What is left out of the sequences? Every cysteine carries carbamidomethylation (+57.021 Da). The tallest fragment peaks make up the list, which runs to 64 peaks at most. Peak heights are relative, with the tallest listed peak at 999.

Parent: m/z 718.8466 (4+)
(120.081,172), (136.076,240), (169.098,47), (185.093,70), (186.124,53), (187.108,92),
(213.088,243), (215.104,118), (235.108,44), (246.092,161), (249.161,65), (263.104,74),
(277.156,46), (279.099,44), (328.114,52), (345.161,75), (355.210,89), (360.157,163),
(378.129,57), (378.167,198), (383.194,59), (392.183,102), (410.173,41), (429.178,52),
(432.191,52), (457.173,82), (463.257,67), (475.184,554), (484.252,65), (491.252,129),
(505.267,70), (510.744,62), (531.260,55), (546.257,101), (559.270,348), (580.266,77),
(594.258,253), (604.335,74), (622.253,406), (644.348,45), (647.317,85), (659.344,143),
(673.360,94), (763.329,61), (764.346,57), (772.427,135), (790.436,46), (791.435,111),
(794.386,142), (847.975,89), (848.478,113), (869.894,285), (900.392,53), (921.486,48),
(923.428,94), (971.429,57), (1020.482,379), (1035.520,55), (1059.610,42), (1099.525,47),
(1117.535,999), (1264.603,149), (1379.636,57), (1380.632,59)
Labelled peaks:
355.21 → y3
484.25 → y4
647.32 → y5
794.39 → y6
923.43 → y7
1020.48 → y8
510.74 → y8^2
1117.54 → y9
559.27 → y9^2
1264.60 → y10
1379.64 → y11
869.89 → y14^2
580.27 → y14^3
215.10 → b2
378.17 → b3
491.25 → b4
604.34 → b5
790.44 → b7
921.49 → b8
1035.52 → b9
1099.53 → y9-H2O
360.16 → b3-H2O
673.36 → b6-H2O
772.43 → b7-H2O
187.11 → a2
463.26 → a4
185.09 → PD-CO internal
213.09 → PD internal
235.11 → DF-CO internal
246.09 → MN internal
249.16 → YI-CO internal
263.10 → DF internal
277.16 → YI internal
279.10 → DY internal
345.16 → VMN internal
378.13 → DFD internal
392.18 → DYI internal
410.17 → FDF internal
432.19 → SVMN internal
475.18 → PDFD internal
505.27 → DYIL internal
622.25 → PDFDF internal
763.33 → PPEFYE internal
120.08 → imm F
136.08 → imm Y
1380.63 → y11+i
Proposed peptide: VDYILSVMNVPDFDFPPEFYEHAK (confident)
Calculated monoisotopic mass: 2871.3466 Da
Precursor error: +3.7 ppm
Explained intensity: 82%
Backbone bonds with an ion: 17 of 23
Protein match: Guanine nucleotide-binding protein G(s) subunit alpha isoforms short (GNAS, P63092)
Location: 128-151
Organism: Homo sapiens
Measured neutral mass: 2871.357 Da
Stretches of unproven order: V1-D2, S6-V7, P11-F13, H22-K24

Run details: Source organism: Homo sapiens. The sample was digested using trypsin. The fragments were produced by HCD.